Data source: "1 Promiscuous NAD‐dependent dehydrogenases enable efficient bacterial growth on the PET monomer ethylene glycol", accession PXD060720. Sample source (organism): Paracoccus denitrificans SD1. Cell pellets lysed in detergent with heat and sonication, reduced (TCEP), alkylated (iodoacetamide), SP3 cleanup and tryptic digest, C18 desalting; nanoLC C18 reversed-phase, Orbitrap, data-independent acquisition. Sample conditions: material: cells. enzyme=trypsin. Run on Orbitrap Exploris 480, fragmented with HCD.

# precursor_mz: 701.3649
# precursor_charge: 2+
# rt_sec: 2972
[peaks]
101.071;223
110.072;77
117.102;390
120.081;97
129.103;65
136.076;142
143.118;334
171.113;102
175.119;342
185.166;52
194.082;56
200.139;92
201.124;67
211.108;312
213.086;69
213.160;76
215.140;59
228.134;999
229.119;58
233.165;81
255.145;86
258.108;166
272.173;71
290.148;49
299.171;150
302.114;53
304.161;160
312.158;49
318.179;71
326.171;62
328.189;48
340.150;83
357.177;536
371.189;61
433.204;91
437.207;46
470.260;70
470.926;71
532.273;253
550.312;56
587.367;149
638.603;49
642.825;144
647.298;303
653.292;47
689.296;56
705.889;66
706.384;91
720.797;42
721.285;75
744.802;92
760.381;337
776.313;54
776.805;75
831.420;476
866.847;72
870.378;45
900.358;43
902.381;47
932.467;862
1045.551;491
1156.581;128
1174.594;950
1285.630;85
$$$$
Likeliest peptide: VQELTALDVEER
Probability correct: 0.99
Modified residues: none | Monoisotopic mass: 1400.7147 Da | Mass error: +0.4 ppm | Matched intensity: 69% | Bond coverage: 10 of 11 | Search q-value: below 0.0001 | Species: Paracoccus denitrificans | Order not fixed by the main ion series: V1-Q2
Assigned peaks: y1 175.12, y2 304.16, y3 433.20, y4 532.27, y5 647.30, y6 760.38, y7 831.42, y8 932.47, y9 1045.55, y10 1174.59, b2 228.13, b3 357.18, b4 470.26, y10-H2O 1156.58, y11-NH3 1285.63, y11-H2O^2 642.83, b2-NH3 211.11, b3-NH3 340.15, a2 200.14, int LD-CO 201.12, int LT 215.14, int LD 229.12, int QE 258.11, int LDV 328.19, int QEL 371.19, immonium Q 101.07